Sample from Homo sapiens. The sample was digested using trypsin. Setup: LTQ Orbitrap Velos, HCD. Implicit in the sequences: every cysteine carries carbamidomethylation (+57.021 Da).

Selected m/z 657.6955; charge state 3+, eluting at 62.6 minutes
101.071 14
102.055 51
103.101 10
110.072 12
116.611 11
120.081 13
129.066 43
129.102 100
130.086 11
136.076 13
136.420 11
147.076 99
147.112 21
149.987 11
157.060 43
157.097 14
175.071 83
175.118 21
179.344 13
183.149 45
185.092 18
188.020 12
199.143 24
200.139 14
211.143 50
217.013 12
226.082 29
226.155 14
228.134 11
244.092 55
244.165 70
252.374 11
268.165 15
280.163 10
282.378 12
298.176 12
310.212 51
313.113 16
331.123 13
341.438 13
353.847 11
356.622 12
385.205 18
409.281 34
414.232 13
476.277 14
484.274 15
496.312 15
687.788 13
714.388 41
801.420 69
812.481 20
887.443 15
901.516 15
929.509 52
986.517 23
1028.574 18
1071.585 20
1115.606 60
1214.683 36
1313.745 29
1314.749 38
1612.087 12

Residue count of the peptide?
Length: 19 residues.

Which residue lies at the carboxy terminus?
R, arginine.

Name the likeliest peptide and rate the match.
SSSSPLVVVSVKSPNQSLR 0.90

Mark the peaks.
101.071  Imm-Q
147.076  a2
157.060  b2-H2O
175.071  b2
175.118  y1
244.092  b3-H2O
280.163  int(SPL-H2O)
298.176  int(SPL)
310.212  int(PLV)
331.123  b4-H2O
385.205  int(SSPL)
409.281  int(PLVV)
714.388  y6
801.420  y7
929.509  y8
1028.574  y9
1115.606  y10
1214.683  y11
1313.745  y12
1314.749  y12 isotope

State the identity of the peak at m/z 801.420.
Peak at m/z 801.420, assigned y7: the last 7 residues (SPNQSLR), charge 1+.

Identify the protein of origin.
RAD51-associated protein 1 (RAD51AP1, Q96B01), residues 315 to 333.